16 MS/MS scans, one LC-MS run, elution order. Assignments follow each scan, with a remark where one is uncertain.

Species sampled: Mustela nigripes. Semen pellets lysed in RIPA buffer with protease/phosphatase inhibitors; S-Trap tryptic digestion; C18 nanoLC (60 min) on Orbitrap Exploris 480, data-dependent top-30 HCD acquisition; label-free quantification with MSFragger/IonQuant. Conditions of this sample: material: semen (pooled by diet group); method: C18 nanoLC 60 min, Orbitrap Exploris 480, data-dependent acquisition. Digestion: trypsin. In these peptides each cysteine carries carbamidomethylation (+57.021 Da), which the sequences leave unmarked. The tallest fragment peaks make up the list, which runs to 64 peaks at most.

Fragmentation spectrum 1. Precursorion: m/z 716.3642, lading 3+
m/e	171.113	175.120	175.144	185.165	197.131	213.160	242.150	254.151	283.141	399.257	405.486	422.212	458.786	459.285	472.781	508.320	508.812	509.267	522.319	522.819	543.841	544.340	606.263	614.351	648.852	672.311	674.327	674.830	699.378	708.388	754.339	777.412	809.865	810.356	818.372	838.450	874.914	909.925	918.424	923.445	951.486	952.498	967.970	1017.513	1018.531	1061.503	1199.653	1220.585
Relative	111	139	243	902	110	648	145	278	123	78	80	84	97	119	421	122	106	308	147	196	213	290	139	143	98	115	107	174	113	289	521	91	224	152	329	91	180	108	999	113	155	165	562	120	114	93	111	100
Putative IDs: {"VIVSLQCSQDVGVRPSSCR": "secure, 99%"}
Modified residues: only the fixed ones
Identified fragments: y(16)++ at 918.424 | a(2)+ at 185.165 | b(2)+ at 213.160 | y(17)++ at 967.970 | y(13)++ at 754.339 | y(14)++ at 818.372 | y(9)++ at 509.267 | y(14)-NH3++ at 809.865 | y(15)++ at 874.914 | y(12)++ 13C at 674.830 | int. LQ at 242.150 | y(1)+ at 175.120 | y(5)+ at 606.263 | y(9)+ at 1017.513 | y(16)-NH3++ at 909.925 | y(12)++ at 674.327 | y(7)-H2O++ at 422.212 | b(4)+ at 399.257

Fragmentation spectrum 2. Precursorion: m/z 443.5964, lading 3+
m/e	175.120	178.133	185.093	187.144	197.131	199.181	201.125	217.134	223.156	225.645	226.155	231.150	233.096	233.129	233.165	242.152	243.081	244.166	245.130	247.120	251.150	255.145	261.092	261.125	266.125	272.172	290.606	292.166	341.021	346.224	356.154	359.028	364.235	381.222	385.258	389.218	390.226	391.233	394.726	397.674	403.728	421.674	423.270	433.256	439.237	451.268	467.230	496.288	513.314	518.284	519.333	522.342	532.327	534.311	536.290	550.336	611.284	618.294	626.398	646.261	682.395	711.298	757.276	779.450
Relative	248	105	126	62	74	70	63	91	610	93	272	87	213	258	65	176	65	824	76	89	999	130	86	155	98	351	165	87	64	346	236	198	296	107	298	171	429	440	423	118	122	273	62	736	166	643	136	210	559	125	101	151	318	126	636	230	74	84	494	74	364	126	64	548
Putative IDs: {"HLISVPYKFPK": "secure, 99%"}
Modified residues: none
Identified fragments: b(2)+ at 251.150 | y(2)+ at 244.166 | b(4)-H2O+ at 433.256 | b(4)+ at 451.268 | int. PYKF at 536.290 | a(2)+ at 223.156 | y(6)+ at 779.450 | y(3)+ at 391.233 | y(6)++ at 390.226 | y(5)+ at 682.395 | b(3)-H2O+ at 346.224 | b(5)-H2O+ at 532.327 | b(3)+ at 364.235 | y(2)-H2O+ at 226.155 | int. PY-CO at 233.129 | b(5)+ at 550.336 | int. PYK at 389.218 | int. YKF at 439.237 | int. PY at 261.125 | a(5)+ at 522.342 | b(9)-H2O++ at 534.311 | y(4)+ at 519.333 | b(4)-H2O++ at 217.134 | int. YK at 292.166 | int. FP at 245.130 | int. VP at 197.131 | int. IS at 201.125 | a(4)+ at 423.270

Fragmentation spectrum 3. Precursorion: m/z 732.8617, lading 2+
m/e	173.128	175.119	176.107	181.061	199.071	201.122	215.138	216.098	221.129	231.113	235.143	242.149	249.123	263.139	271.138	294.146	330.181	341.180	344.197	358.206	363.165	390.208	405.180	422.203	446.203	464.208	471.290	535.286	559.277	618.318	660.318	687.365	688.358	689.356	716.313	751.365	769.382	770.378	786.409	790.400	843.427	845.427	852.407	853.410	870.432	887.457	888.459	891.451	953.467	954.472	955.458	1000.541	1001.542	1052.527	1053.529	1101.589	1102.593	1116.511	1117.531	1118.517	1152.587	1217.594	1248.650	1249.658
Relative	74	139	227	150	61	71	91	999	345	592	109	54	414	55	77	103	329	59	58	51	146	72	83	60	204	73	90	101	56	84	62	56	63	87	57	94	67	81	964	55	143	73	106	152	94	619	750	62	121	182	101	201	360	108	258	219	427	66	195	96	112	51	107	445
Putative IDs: {"FTVYTTSELQM[Oxidation]K as its M+1 isotope": "secure, 99%"}
Modified residues: oxidation on M11
Identified fragments: b(2)-H2O+ at 231.113 | b(2)+ at 249.123 | a(2)+ at 221.129 | b(3)-H2O+ at 330.181 | y(8)+ 13C at 954.472 | y(7)+ 13C at 853.410 | y(8)+ at 953.467 | y(7)+ at 852.407 | y(2)+ at 294.146 | y(4)+ at 535.286 | y(6)+ at 751.365 | y(4)-CH4SO+ at 471.290 | y(3)-NH3+ at 405.180 | y(9)+ at 1116.511 | y(3)+ at 422.203 | y(6)-CH4SO+ at 687.365 | y(3)-CH4SO+ at 358.206

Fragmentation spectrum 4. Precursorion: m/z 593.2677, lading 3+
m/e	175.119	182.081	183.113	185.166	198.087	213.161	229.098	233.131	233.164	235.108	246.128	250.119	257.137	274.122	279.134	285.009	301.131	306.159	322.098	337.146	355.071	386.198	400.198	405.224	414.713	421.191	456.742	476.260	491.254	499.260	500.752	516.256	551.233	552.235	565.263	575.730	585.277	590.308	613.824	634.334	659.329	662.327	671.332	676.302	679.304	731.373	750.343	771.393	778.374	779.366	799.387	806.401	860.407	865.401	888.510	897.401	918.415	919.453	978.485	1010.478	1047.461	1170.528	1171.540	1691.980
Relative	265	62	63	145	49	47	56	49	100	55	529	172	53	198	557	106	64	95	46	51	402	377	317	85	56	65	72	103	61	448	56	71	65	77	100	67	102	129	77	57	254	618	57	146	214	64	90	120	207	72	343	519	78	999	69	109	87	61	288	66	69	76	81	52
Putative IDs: {"N[Deamidated]YSNKCLFCNAVMR": "uncertain, 50%", "NYSN[Deamidated]KCLFCNAVMR": "outside chance, 20%", "NYSNKCLFCNAVMR as its M+1 isotope": "outside chance, 15%"}
Deamidation and a 13C precursor both add about 1 Da.
Identified fragments under the best match: y(1)+ at 175.119 | y(5)+ at 590.308 | y(7)+ at 897.401 | y(4)+ at 476.260 | y(2)+ at 306.159 | y(6)+ at 750.343 | y(3)+ at 405.224 | y(9)+ 13C at 1171.540 | y(9)+ at 1170.528 | y(8)+ at 1010.478

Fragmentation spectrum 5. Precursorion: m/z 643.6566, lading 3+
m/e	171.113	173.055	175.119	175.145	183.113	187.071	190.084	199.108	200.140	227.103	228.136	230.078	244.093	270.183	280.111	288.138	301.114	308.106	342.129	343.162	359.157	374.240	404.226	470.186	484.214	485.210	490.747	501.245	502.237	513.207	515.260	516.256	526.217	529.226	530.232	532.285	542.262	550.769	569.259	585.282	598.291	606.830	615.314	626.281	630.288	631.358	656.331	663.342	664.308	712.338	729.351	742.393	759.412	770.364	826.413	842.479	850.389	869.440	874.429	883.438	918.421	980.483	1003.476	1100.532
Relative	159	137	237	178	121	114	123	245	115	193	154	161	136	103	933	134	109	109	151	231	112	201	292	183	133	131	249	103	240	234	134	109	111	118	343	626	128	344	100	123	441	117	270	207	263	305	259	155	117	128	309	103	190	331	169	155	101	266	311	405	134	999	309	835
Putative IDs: {"VGMVDQVVPEDQVQSAAR as its M+1 isotope": "secure, 99%"}
Modified residues: none
Identified fragments: y(10)+ at 1100.532 | y(5)+ at 532.285 | y(10)++ at 550.769 | y(8)+ at 874.429 | b(7)+ at 729.351 | y(9)+ at 1003.476 | y(6)+ at 631.358 | y(4)+ at 404.226 | b(6)+ at 630.288 | b(5)+ at 502.237 | y(1)+ at 175.119 | int. VDQ at 343.162 | y(7)+ at 759.412 | int. PEDQ at 470.186 | int. PED at 342.129 | b(3)+ at 288.138 | y(5)-NH3+ at 515.260 | b(5)-H2O+ at 484.214 | b(7)-NH3+ at 712.338 | y(10)-NH3++ at 542.262 | y(7)-NH3+ at 742.393 | int. PEDQV at 569.259

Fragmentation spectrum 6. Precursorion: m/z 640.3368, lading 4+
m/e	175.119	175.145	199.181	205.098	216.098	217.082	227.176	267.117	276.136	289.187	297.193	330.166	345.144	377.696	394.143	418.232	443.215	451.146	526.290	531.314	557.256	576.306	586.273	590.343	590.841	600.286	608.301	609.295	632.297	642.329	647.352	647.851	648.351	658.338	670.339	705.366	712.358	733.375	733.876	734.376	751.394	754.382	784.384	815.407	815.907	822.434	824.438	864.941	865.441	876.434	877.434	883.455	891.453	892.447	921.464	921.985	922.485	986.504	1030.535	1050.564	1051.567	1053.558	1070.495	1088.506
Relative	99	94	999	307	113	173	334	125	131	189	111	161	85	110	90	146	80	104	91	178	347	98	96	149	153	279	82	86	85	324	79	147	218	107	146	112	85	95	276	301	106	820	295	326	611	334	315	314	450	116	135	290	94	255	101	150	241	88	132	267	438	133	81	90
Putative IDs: {"LIFGASEIVYGN[Deamidated]DKPAKPPQQER": "favoured, 65%"}
Identified fragments: a(2)+ at 199.181 | y(6)+ at 754.382 | b(2)+ at 227.176 | y(9)+ at 1050.564 | int. SEI at 330.166 | int. FGA at 276.136 | int. GAS at 216.098 | int. KPA at 297.193 | y(6)++ at 377.696 | int. YGN[Deamidated]D at 451.146 | y(1)+ at 175.119 | y(13)++ at 733.375 | y(11)++ at 647.352

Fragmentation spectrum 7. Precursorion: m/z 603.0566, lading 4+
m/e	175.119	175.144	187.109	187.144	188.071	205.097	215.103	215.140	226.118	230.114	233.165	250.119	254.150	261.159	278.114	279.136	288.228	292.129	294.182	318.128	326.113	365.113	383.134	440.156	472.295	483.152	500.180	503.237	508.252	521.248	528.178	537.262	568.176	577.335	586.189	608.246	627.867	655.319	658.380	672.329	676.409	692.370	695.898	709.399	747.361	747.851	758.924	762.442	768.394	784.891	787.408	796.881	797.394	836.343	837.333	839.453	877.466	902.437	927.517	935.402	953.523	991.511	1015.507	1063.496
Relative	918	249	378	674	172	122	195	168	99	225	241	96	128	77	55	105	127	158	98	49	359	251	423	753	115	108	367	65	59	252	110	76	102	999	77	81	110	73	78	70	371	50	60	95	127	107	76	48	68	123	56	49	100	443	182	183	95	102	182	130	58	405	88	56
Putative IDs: {"FLQEHLAPQAQEIDHINEFK as its M+2 isotope": "probable, 90%"}
Modified residues: none
Identified fragments: a(2)+ at 233.165 | b(7)+ at 839.453 | y(13)++ at 784.891 | y(7)+ at 902.437 | y(2)+ at 294.182 | y(8)+ at 1015.507 | b(2)+ at 261.159 | y(4)+ at 537.262 | b(5)+ at 655.319 | y(11)++ at 672.329 | b(6)+ at 768.394 | y(6)+ at 787.408

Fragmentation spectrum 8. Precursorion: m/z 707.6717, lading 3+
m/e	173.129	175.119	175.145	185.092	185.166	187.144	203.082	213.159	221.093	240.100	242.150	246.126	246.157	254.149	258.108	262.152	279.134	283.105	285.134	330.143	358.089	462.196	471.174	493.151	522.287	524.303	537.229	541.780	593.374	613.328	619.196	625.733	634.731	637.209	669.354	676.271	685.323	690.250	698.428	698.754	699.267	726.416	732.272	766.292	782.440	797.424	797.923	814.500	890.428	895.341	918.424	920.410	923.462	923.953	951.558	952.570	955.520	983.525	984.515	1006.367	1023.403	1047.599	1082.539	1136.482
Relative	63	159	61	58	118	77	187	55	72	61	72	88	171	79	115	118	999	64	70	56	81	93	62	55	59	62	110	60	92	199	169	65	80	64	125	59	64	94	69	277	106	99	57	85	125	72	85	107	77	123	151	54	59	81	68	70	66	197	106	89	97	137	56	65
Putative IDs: {"ERDVILQELQENDACMR as its M+2 isotope": "secure, 99%"}
Modified residues: only the fixed ones
Identified fragments: b(5)+ at 613.328 | b(8)+ at 983.525 | y(1)+ at 175.119 | y(7)+ at 895.341 | y(4)+ at 537.229 | b(6)+ at 726.416 | y(8)+ at 1023.403 | y(8)-NH3+ at 1006.367 | y(6)+ at 766.292 | a(8)+ at 955.520 | y(9)+ at 1136.482

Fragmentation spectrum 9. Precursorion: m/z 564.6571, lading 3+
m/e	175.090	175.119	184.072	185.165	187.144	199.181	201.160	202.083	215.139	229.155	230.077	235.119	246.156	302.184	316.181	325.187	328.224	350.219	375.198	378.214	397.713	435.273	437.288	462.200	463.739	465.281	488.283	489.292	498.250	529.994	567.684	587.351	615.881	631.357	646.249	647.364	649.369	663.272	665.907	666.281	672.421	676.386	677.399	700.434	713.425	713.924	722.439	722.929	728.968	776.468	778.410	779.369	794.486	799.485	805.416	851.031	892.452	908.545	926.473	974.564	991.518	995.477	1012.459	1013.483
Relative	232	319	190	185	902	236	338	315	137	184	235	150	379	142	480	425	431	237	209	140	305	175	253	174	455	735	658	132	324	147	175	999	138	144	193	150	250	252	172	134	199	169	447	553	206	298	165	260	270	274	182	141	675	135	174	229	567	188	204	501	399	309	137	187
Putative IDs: {"LLAEHDVNVLVLEAR as its M+1 isotope": "secure, 99%"}
Modified residues: none
Identified fragments: y(5)+ at 587.351 | y(4)+ at 488.283 | b(8)+ at 892.452 | y(6)+ at 700.434 | b(9)+ at 991.518 | y(2)+ at 246.156 | y(1)+ at 175.119 | a(2)+ at 199.181 | y(3)+ at 375.198 | b(7)+ at 778.410

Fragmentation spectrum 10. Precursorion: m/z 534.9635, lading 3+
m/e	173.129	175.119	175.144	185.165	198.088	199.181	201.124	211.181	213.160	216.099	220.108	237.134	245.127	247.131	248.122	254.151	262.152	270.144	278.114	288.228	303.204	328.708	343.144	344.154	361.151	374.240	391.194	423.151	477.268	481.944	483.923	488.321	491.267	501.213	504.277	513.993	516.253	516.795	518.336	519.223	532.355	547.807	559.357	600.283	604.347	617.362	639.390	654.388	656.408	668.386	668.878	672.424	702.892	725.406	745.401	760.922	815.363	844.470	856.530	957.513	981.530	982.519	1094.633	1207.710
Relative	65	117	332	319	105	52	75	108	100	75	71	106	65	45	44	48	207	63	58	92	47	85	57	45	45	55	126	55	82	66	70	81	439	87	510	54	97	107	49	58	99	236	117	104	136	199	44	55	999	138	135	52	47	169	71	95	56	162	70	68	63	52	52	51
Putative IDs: {"CSLGTVQSIPATVLR as its M+1 isotope": "secure, 99%"}
Modified residues: only the fixed ones
Identified fragments: y(6)+ at 656.408 | y(5)+ at 559.357 | y(1)+ at 175.119 | b(6)-H2O+ at 600.283 | b(5)-H2O+ at 501.213 | y(6)++ at 328.708 | y(4)+ at 488.321 | y(8)+ at 856.530 | int. PAT at 270.144 | b(5)+ at 519.223 | b(3)-H2O+ at 343.144 | b(8)-H2O+ at 815.363 | b(3)+ at 361.151 | y(6)-NH3+ at 639.390

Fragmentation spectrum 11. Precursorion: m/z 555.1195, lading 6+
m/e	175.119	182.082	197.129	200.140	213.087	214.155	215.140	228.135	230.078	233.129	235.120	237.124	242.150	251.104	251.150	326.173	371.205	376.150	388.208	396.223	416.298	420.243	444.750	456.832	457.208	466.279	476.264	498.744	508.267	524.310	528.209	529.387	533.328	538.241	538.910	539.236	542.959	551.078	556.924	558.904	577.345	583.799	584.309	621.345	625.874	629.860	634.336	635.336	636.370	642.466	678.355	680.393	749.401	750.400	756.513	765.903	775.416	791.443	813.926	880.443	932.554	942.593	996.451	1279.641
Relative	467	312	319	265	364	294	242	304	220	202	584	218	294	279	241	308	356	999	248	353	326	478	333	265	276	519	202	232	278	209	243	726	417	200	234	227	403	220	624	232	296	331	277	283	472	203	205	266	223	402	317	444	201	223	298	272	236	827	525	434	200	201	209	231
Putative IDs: {"KHSLPDLPYDYGALEPHISAQIMQLHHSK": "probable, 90%"}
Modified residues: none
Identified fragments: int. PYD at 376.150 | b(7)+ at 791.443 | y(14)++ at 813.926 | b(4)+ at 466.279 | y(7)+ at 880.443 | y(14)+++ at 542.959 | y(3)+ at 371.205 | b(7)++ at 396.223 | b(8)++ at 444.750 | b(10)++ at 583.799 | b(6)+ at 678.355 | int. LPD at 326.173 | int. GAL at 242.150 | y(5)+ at 621.345 | y(4)+ at 508.267 | int. LHH at 388.208 | y(11)+ at 1279.641 | y(6)+ at 749.401

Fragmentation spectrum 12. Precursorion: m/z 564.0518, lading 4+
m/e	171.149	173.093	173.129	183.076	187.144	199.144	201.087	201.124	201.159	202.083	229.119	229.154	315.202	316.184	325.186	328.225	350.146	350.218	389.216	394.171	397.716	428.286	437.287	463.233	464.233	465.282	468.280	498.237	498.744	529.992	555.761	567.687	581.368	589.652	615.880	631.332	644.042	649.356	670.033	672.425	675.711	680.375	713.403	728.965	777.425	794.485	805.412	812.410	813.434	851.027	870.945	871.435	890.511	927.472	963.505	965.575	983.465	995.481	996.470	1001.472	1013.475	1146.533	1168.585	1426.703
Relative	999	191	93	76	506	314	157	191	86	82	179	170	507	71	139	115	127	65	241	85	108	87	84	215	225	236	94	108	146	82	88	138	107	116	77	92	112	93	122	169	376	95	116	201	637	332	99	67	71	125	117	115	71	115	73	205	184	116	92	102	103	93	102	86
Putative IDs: {"VVEALDSLEKDYLPDHLPAK as its M+1 isotope": "secure, 99%"}
Modified residues: none
Identified fragments: a(2)+ at 171.149 | y(7)+ at 777.425 | y(3)+ at 315.202 | b(2)+ at 199.144 | y(7)++ at 389.216 | int. LPDH at 463.233 | y(2)-NH3+ at 201.124 | int. PDH at 350.146 | y(15)++ at 870.945 | y(6)+ at 680.375 | y(4)+ at 428.286 | y(8)+ at 890.511 | y(14)++ at 813.434

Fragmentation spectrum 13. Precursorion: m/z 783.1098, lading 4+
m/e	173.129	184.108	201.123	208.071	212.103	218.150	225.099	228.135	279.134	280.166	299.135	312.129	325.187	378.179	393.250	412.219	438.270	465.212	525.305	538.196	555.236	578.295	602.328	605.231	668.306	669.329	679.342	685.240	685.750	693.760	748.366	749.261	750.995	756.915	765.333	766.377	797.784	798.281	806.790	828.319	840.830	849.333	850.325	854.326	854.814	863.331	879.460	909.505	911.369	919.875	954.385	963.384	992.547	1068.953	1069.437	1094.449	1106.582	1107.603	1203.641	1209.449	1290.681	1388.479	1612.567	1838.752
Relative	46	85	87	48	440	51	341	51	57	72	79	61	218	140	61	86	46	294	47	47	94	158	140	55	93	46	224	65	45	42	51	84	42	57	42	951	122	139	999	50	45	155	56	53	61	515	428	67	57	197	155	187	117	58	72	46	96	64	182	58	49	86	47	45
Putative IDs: {"SHSENICHEDCQDLLSPNLLSTISCAK as its M+1 isotope": "secure, 99%"}
Modified residues: only the fixed ones
Identified fragments: b(13)++ at 806.790 | y(7)+ at 766.377 | b(14)++ at 863.331 | int. PN at 212.103 | y(8)+ at 879.460 | b(2)+ at 225.099 | y(4)+ at 465.212 | y(6)+ at 679.342 | int. PNL at 325.187 | b(15)++ at 919.875 | b(16)++ at 963.384 | y(11)+ at 1203.641 | y(5)+ at 578.295 | b(16)-H2O++ at 954.385 | y(11)++ at 602.328 | y(3)+ at 378.179 | b(13)-NH3++ at 798.281 | b(13)-H2O++ at 797.784 | y(9)+ at 992.547 | y(10)+ at 1106.582 | b(6)+ at 668.306 | y(2)-NH3+ at 201.123 | int. LSPN at 412.219 | int. PN-CO at 184.108 | int. SPN at 299.135 | b(11)++ at 685.240 | b(14)-NH3++ at 854.814 | b(3)+ at 312.129 | b(10)+ at 1209.449 | b(18)++ at 1068.953 | b(15)-NH3++ at 911.369 | b(10)++ at 605.231 | b(14)-H2O++ at 854.326 | y(2)+ at 218.150 | y(7)-H2O+ at 748.366 | int. NI at 228.135 | b(7)+ at 828.319 | y(12)+ at 1290.681 | int. PNLLS at 525.305 | b(13)+++ at 538.196 | b(13)+ at 1612.567 | int. PNLL at 438.270 | b(9)+ at 1094.449 | b(15)+ at 1838.752

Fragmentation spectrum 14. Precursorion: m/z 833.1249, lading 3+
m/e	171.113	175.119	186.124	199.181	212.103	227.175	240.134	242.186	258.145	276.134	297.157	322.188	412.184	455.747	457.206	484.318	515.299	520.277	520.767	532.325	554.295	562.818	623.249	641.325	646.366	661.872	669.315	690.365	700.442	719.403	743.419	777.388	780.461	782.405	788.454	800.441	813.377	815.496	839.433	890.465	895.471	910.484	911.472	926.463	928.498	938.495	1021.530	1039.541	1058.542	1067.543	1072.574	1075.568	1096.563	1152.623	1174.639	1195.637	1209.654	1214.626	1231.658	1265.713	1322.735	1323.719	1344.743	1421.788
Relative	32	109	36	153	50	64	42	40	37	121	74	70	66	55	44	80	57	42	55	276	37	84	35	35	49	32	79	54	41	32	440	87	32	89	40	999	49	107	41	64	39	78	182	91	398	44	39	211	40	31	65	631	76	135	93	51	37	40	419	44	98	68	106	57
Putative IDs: {"IIKEPAQDSGLLGVFQGPNPLFR as its M+1 isotope": "secure, 99%"}
Modified residues: none
Identified fragments: y(7)+ at 800.441 | y(9)+ at 1075.568 | y(6)+ at 743.419 | y(11)+ at 1231.658 | y(8)+ at 928.498 | y(4)+ at 532.325 | b(10)+ at 1039.541 | y(8)-NH3+ at 911.472 | a(2)+ at 199.181 | b(11)+ at 1152.623 | int. FQ at 276.134 | y(1)+ at 175.119 | y(12)+ at 1344.743 | b(13)+ at 1322.735 | y(10)+ at 1174.639 | b(4)+ at 484.318 | int. PAQ at 297.157 | y(2)+ at 322.188 | int. PAQD at 412.184 | b(2)+ at 227.175 | y(4)-NH3+ at 515.299 | b(14)+ at 1421.788 | int. PN at 212.103 | y(5)+ at 646.366 | b(12)+ at 1265.713 | b(10)++ at 520.277 | int. KE-H2O at 240.134 | y(9)-NH3+ at 1058.542 | int. IK at 242.186 | y(11)-NH3+ at 1214.626 | b(10)-H2O+ at 1021.530 | int. KE at 258.145 | b(7)+ at 780.461 | b(13)++ at 661.872 | int. GL at 171.113

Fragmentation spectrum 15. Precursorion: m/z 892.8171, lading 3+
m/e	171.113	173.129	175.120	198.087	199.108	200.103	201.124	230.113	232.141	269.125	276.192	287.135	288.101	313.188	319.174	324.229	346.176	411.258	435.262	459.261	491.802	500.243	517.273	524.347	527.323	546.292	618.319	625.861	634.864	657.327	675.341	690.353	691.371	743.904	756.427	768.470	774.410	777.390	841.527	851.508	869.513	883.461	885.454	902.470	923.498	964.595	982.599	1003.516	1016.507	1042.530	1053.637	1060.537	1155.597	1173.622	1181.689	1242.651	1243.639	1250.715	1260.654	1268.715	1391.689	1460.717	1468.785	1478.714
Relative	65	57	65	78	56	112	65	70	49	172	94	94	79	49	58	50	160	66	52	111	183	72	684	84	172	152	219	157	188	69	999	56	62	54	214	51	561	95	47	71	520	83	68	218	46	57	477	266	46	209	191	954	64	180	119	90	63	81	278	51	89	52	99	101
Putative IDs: {"TPFISPLLIAQSM[Oxidation]SIGTQVGTPTSGR as its M+1 isotope": "probable, 90%"}
Modified residues: oxidation on M13
Identified fragments: y(7)+ at 675.341 | y(11)+ at 1060.537 | y(5)+ at 517.273 | y(8)+ at 774.410 | b(8)+ at 869.513 | b(9)+ at 982.599 | y(13)+ at 1260.654 | y(10)+ at 1003.516 | y(6)+ at 618.319 | y(9)+ at 902.470 | b(7)+ at 756.427 | y(11)-H2O+ at 1042.530 | b(10)+ at 1053.637 | y(12)+ at 1173.622 | int. AQS-H2O at 269.125 | b(3)+ at 346.176 | b(5)+ at 546.292 | b(11)+ at 1181.689 | int. AQ at 200.103 | b(4)+ at 459.261 | int. AQS at 287.135 | y(13)-H2O+ at 1242.651 | b(12)-H2O+ at 1250.715 | y(5)-NH3+ at 500.243 | b(8)-H2O+ at 851.508 | int. TQ at 230.113 | y(7)-H2O+ at 657.327 | int. ISPL at 411.258 | y(1)+ at 175.120 | a(2)+ at 171.113 | int. IS at 201.124 | y(13)-NH3+ at 1243.639 | y(3)+ at 319.174 | int. IS-CO at 173.129 | b(9)-H2O+ at 964.595 | b(2)+ at 199.108 | b(12)+ at 1268.715 | int. PLL at 324.229 | int. IAQ at 313.188 | y(2)+ at 232.141

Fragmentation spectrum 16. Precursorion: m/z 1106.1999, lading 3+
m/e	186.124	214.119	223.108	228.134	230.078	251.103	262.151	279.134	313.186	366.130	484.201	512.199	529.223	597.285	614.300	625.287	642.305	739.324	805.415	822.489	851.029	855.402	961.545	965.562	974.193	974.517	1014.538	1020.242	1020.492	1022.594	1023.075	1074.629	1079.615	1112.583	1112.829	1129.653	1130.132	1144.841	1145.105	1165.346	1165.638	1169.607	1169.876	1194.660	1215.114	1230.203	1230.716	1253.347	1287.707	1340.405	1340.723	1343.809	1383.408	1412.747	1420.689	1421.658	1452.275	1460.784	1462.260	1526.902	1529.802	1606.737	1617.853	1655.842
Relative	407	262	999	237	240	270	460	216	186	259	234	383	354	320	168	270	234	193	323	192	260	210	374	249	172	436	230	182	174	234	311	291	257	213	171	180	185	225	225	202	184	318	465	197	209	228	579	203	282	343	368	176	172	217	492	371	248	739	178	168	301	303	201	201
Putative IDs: {"SYDSDFTAPLVLYHVWPALMEN[Deamidated]DCVIMK as its M+1 isotope": "outside chance, 30%", "SYDSDFTAPLVLYHVWPALMENDCVIMK as its M+2 isotope": "outside chance, 5%"}
Deamidation and a 13C precursor both add about 1 Da.
Identified fragments under the best match: a(2)+ at 223.108 | y(12)+ at 1421.658 | b(2)+ at 251.103 | b(3)+ at 366.130 | y(20)++ at 1215.114